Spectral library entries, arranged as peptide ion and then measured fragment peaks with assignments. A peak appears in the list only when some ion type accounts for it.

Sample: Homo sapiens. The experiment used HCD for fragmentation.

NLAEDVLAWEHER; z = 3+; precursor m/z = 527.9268
159.092 0.07 [immonium W]
173.092 0.11 [AE-CO internal]
175.119 0.12 [y1]
185.129 0.04 [LA internal]
187.108 0.05 [DV-CO internal]
200.139 1.00 [a2]
201.087 0.18 [AE internal]
215.102 0.03 [DV internal]
228.134 0.21 [b2]
245.076 0.16 [ED internal]
299.171 0.05 [b3]
304.162 0.06 [y2]
316.115 0.43 [AED internal]
344.146 0.07 [EDV internal]
378.673 0.06 [y5^2]
399.221 0.03 [DVLA internal]
414.192 0.11 [y6^2]
415.184 0.06 [AEDV internal]
441.219 0.17 [y3]
470.736 0.04 [y7^2]
520.271 0.05 [y8^2]
570.261 0.32 [y4]
577.781 0.06 [y9^2]
642.308 0.12 [b6]
677.826 0.15 [y11^2]
756.341 0.63 [y5]
827.378 0.94 [y6]
940.467 0.57 [y7]
1039.526 0.04 [y8]
1154.562 0.23 [y9]
Confidence in the match: near certain

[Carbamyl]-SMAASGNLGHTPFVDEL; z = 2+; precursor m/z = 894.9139
102.055 0.08 [immonium E]
104.053 0.29 [immonium M]
110.072 0.05 [immonium H]
120.081 0.14 [immonium F]
132.102 0.07 [y1]
195.088 0.11 [GH internal]
200.139 0.05 [NL-CO internal]
215.103 0.10 [VD internal]
217.081 0.26 [DE-CO internal]
228.134 0.12 [NL internal]
243.133 0.39 [y2-H2O]
244.074 0.46 [b2-H2O]
245.076 0.64 [DE internal]
245.128 0.07 [PF internal]
261.145 0.06 [y2]
262.085 0.42 [b2]
333.122 1.00 [b3]
344.144 0.10 [VDE internal]
358.163 0.07 [y3-H2O]
376.171 0.09 [y3]
404.159 0.36 [b4]
459.222 0.07 [PFVD internal]
491.191 0.07 [b5]
588.262 0.05 [PFVDE internal]
719.361 0.13 [y6]
775.336 0.08 [b8]
969.411 0.07 [b10]
1014.477 0.06 [y9]
1070.468 0.14 [b11]
1298.638 0.07 [y12]
1314.589 0.14 [b13]
1385.662 0.12 [y13]
1413.654 0.08 [b14]
1456.716 0.05 [y14]
Confidence in the match: near certain